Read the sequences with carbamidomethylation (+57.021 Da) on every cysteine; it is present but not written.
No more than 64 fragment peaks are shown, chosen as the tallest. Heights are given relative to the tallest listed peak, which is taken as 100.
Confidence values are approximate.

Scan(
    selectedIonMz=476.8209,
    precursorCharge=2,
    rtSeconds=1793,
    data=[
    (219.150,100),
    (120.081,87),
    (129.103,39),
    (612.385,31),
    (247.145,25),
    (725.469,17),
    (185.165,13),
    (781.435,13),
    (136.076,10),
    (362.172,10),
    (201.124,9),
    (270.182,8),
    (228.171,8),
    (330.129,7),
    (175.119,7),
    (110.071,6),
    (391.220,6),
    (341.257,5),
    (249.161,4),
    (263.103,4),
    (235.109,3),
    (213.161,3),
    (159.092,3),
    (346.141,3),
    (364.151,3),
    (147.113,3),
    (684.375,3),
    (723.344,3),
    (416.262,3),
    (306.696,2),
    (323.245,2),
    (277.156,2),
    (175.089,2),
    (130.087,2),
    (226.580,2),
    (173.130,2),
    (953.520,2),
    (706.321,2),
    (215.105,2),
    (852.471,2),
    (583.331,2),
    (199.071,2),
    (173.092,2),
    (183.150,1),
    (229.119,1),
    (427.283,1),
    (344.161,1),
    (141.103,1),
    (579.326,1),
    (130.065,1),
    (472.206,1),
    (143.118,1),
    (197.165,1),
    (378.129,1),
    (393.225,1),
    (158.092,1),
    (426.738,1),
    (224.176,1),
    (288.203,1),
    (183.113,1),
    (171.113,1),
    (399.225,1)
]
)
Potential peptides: {"VKLPNLIR": "confident, 99%"}
Precursor error: +4.5 ppm | Intensity explained: 16% | Bond coverage: 5 of 7 | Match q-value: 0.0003
Ions assigned: y1 175.119; y2 288.203; y5 612.385; y5(2+) 306.696; y6 725.469; y7(2+) 427.283; b2 228.171; b3 341.257; y1-NH3 158.092; b3-H2O 323.245

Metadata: The sample material stems from Arabidopsis thaliana. Sample details: strain: Col-0; genotype: wild type; treatment: 15N metabolic labelling. The protease here was trypsin. Instrument used: Orbitrap Exploris 240. Fragmentation used: HCD.